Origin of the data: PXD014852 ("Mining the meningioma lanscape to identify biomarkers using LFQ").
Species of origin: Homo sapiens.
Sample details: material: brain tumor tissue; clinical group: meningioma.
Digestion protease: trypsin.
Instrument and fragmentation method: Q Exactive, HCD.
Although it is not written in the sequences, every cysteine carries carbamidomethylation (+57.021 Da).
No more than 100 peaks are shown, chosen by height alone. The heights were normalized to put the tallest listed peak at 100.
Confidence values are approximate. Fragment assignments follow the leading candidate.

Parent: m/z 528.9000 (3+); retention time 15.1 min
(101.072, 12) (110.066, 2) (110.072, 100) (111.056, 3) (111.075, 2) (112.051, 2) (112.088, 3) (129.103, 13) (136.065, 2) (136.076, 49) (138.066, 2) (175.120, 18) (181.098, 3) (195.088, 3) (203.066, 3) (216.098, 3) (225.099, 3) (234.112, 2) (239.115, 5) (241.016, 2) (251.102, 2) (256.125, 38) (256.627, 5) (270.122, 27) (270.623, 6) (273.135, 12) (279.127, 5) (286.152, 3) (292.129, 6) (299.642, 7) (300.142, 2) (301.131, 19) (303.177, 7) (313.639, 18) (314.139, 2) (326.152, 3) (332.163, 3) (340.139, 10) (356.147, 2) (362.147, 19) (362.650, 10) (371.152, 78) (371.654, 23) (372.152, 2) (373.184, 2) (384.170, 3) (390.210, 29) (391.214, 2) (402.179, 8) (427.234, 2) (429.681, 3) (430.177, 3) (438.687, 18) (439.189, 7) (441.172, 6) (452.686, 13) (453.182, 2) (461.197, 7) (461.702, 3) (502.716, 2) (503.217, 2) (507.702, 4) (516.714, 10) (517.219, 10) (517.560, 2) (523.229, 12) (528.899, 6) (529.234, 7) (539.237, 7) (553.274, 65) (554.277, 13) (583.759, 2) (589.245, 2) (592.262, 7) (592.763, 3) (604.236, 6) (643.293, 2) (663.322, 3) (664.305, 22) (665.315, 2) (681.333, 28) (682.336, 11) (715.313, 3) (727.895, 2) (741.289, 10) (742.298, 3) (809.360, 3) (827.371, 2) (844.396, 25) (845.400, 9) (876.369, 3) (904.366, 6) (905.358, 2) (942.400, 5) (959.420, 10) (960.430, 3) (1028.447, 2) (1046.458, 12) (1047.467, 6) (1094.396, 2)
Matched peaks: {"175.120": "y1", "303.177": "y2", "390.210": "y3", "553.274": "y4", "681.333": "y5", "844.396": "y6", "959.420": "y7", "1046.458": "y8", "592.262": "y9 2+", "301.131": "b2", "402.179": "b3", "539.237": "b4", "270.122": "b4 2+", "313.639": "b5 2+", "371.152": "b6 2+", "904.366": "b7", "452.686": "b7 2+", "516.714": "b8 2+", "286.152": "y2-NH3", "373.184": "y3-NH3", "663.322": "y5-H2O", "664.305": "y5-NH3", "332.163": "y5-H2O 2+", "827.371": "y6-NH3", "942.400": "y7-NH3", "1028.447": "y8-H2O", "715.313": "y11-H2O 2+", "384.170": "b3-H2O", "362.147": "b6-H2O 2+", "589.245": "b9-H2O 2+", "273.135": "a2", "876.369": "a7", "523.229": "p-NH3 3+", "528.899": "p 3+", "203.066": "internal SD", "216.098": "internal SQ", "225.099": "internal HS", "239.115": "internal TH", "251.102": "internal YS", "292.129": "internal YQ", "441.172": "internal THSD", "101.072": "Imm-Q", "110.072": "Imm-H", "112.088": "Imm-R-NH3", "136.076": "Imm-Y", "111.075": "Imm-H iso1", "270.623": "b4 2+ iso1", "314.139": "b5 2+ iso1", "362.650": "b6-H2O 2+ iso1", "371.654": "b6 2+ iso1", "372.152": "b6 2+ iso2", "391.214": "y3 iso1", "517.219": "b8 2+ iso1", "529.234": "p 3+ iso1", "554.277": "y4 iso1", "592.763": "y9 2+ iso1", "665.315": "y5-NH3 iso1", "682.336": "y5 iso1", "845.400": "y6 iso1", "960.430": "y7 iso1", "1047.467": "y8 iso1"}
Best hit: HYTHSDYQYSQR
Est. probability: 0.99
Backbone bonds with an ion: 10 of 11 | Neutral mass: 1583.678 Da | Termini: one end was not made by the enzyme | Order taken from the database: H1-Y2